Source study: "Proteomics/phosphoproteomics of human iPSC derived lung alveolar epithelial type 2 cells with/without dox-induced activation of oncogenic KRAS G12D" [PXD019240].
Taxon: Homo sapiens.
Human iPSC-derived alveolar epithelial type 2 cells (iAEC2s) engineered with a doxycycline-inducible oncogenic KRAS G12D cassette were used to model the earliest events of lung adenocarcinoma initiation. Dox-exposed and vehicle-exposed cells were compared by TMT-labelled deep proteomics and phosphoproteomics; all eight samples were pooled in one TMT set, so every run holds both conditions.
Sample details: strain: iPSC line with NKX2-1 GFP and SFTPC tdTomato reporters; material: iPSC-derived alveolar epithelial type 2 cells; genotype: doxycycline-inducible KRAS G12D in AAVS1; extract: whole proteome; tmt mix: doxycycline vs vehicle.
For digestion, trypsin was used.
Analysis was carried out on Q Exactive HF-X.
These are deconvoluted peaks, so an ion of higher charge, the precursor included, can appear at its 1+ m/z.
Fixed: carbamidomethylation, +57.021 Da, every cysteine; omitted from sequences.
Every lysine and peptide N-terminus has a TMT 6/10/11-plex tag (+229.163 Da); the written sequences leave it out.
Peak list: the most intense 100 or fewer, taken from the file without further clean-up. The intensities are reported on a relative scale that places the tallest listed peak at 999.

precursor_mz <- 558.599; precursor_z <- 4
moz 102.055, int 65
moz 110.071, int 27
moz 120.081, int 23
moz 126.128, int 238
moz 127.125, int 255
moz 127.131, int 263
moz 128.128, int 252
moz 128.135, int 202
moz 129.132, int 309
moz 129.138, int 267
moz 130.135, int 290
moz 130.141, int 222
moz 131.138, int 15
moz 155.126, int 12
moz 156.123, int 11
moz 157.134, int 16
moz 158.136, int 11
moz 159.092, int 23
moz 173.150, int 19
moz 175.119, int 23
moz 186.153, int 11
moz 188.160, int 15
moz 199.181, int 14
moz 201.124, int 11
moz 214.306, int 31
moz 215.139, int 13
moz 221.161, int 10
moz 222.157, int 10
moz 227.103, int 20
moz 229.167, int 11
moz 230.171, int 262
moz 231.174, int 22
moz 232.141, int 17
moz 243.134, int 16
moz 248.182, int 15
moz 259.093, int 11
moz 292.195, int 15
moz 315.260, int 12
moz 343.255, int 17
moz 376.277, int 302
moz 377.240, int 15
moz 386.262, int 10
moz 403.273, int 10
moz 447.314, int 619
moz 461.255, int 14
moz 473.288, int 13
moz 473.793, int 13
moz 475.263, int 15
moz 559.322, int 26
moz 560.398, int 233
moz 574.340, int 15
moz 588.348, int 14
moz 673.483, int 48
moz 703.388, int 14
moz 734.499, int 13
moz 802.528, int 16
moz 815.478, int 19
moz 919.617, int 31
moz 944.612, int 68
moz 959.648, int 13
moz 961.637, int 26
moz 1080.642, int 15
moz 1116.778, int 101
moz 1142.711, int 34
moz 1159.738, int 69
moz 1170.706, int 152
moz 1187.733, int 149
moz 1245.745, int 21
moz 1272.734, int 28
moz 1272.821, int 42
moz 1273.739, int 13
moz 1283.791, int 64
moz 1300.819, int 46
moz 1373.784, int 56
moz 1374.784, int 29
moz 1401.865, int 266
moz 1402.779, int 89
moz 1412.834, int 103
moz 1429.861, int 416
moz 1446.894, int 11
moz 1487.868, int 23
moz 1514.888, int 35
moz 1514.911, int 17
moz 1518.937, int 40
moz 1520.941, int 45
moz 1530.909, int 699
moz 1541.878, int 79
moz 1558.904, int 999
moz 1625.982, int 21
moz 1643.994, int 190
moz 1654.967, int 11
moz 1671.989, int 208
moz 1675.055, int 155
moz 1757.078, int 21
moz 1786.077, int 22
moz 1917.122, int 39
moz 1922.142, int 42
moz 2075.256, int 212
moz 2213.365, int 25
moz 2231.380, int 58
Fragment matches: y1 (376.277), y2 (447.314), y3 (560.398), y4 (673.483), y5 (802.528), b1 (377.240), b2 (734.499), b3(2+) (403.273), b4 (961.637), b6 (1187.733), b7 (1300.819), b8 (1429.861), b9 (1558.904), b10 (1671.989), b4-NH3 (944.612), b6-NH3 (1170.706), b7-NH3 (1283.791), b8-NH3 (1412.834), b9-NH3 (1541.878), b10-NH3 (1654.967), a6 (1159.738), a7 (1272.821), a8 (1401.865), a9 (1530.909), a10 (1643.994), prec (2231.380), int(EL-CO) (215.139), int(PE) (227.103), int(EL) (243.134), int(EE) (259.093), E immonium (102.055), F immonium (120.081), tag ion (230.171), tag reporter (126.128), tag reporter (127.125), tag reporter (127.131), tag reporter (128.128), tag reporter (128.135), tag reporter (129.132), tag reporter (129.138), tag reporter (130.135), tag reporter (130.141), tag reporter (131.138), tag ion iso1 (231.174)
Peptide matches:
1. FKARPELEELLAK [almost certain]
Molecular formula: C95[13C]12H178N21[15N]3O26; Theoretical neutral mass: 2230.3658 Da; Explained intensity: 83%; Cleavages seen: 11 of 12; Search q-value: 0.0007; Protein match: Large ribosomal subunit protein mL48 (MRPL48, Q96GC5); Position in protein: 198-210; Measured neutral mass: 2230.367 Da